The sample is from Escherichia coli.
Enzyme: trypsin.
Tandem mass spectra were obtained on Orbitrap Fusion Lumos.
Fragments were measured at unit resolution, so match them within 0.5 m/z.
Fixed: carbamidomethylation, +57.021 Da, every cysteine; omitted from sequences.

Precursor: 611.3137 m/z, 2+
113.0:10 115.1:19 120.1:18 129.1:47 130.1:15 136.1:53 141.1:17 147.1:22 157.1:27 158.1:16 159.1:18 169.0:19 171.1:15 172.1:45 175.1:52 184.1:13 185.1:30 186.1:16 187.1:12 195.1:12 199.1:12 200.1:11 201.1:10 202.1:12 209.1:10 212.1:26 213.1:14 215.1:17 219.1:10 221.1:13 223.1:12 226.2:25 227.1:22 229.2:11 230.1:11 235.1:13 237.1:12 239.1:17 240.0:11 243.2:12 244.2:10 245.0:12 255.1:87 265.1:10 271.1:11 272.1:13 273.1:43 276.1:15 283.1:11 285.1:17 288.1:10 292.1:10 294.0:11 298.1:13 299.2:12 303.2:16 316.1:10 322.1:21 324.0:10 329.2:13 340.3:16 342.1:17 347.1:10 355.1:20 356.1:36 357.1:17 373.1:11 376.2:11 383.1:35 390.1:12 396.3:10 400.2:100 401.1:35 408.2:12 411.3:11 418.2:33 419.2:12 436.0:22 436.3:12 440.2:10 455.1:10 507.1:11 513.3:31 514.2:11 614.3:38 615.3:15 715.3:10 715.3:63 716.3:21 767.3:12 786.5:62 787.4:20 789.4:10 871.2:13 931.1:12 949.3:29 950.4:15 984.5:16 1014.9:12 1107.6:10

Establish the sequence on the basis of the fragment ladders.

Precursor: m/z 611.3137; charge: 2+; neutral mass: 1220.613 Da.

y series, read from the C-terminus, starting from water plus a proton (19.018):
y1 175.1: +156.1 = R
y ion 303.2: +128.1 = perhaps K/Q, or A + G (order unknown)
y ion 400.2: +97.0 = P
y ion 513.3: +113.1 = L/I
y ion 614.3: +101.0 = T
y ion 715.3: +101.0 = T
y ion 786.5: +71.2 = A
y ion 1107.6: +321.1 = a gap (residues unknown)
Going from the last y ion to the whole peptide (MH+): 114.0 = perhaps N, or G + G

b ladder, read from the N-terminal end, beginning with a proton (1.007):
b ion 115.1: +114.1 = perhaps N, or G + G
b ion 172.1: +57.0 = G
b ion 273.1: +101.0 = T
b ion 507.1: +234.0 = perhaps A + Y, or F + S, or H + P, or M(+15.99) + S (order unknown)

From b 273.1, y 786.5 and the neutral mass: 163.0 = Y

Combined: [gap 114.1]GTYATTLP[gap 128.1]R. These steps give only the mass of each gap. I and L are not distinguished.

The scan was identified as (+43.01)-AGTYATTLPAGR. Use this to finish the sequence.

(+43.01)-A weighs 114.043, for the gap of 114.1.
AG weighs 128.059, for the gap of 128.1.
Whole peptide: calculated 1220.615 Da, measured 1220.613.

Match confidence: 90%
Ions assigned: b1 (115.1), imm Y (136.1), y1-H2O (157.1), b2 (172.1), y1 (175.1), y2-NH3 (215.1), a3 (245.0), b3-H2O (255.1), b3 (273.1), y3 (303.2), y4-NH3 (383.1), y4 (400.2), y4 iso1 (401.1), a4 (408.2), b4-H2O (418.2), b4-H2O iso1 (419.2), b5 (507.1), y5 (513.3), y5 iso1 (514.2), y6 (614.3), y6 iso1 (615.3), y7 (715.3), y7 iso1 (716.3), y8 (786.5), y8 iso1 (787.4), y11 (1107.6)